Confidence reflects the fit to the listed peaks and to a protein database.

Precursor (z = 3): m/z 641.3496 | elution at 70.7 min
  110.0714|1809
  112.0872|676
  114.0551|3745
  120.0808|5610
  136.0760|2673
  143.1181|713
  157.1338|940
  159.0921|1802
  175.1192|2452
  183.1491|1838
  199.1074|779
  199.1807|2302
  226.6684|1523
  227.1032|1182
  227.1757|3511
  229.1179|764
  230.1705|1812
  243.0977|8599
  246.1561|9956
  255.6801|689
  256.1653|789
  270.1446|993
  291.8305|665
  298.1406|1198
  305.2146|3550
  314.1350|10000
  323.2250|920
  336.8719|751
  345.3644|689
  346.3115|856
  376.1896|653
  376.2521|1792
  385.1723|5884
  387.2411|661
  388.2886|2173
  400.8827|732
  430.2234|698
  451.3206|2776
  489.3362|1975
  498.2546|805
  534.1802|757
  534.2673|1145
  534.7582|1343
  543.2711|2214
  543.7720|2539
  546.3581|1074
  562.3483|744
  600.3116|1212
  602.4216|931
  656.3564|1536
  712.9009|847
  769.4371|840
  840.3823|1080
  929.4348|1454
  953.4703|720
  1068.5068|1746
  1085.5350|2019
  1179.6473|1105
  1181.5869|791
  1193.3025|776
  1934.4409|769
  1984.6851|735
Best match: [+42.0106]-AEAALLLLPEAAAERDAR
Estimated probability: 99%
Modifications: acetylation on the N-terminus
Molecular formula: C83H140N24O28
Mass error: +0.0 ppm
Bond coverage: 10 of 17
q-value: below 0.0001
Organism: Homo sapiens
Observed mass: 1921.027 Da
Residues whose order the peaks leave open: P9-E10, A11-D16
Peak annotations:
175.1192 → y1 +R
246.1561 → y2 +A
430.2234 → y8²⁺
1085.5350 → y10 +PE
543.2711 → y10²⁺
656.3564 → y12²⁺ +LL
712.9009 → y13²⁺ +L
769.4371 → y14²⁺ +L
114.0551 → b1 +[+42.0106]-A
243.0977 → b2 +E
314.1350 → b3 +A
385.1723 → b4 +A
498.2546 → b5 +L
1068.5068 → y10-NH3
534.2673 → y10-H2O²⁺
534.7582 → y10-NH3²⁺
1181.5869 → y11-NH3
199.1074 → internal-PE-CO
199.1807 → internal-LL-CO
227.1032 → internal-PE
227.1757 → internal-LL
256.1653 → internal-AAL
298.1406 → internal-PEA
112.0872 → immonium R-NH3
543.7720 → y10²⁺ 13C

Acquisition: Sample: Homo sapiens. Conditions of this sample: strain: LNCaP; material: nuclear lysate. Enzymatic digestion was performed using trypsin. Tandem mass spectra were obtained on Orbitrap Exploris 480 by means of HCD fragmentation.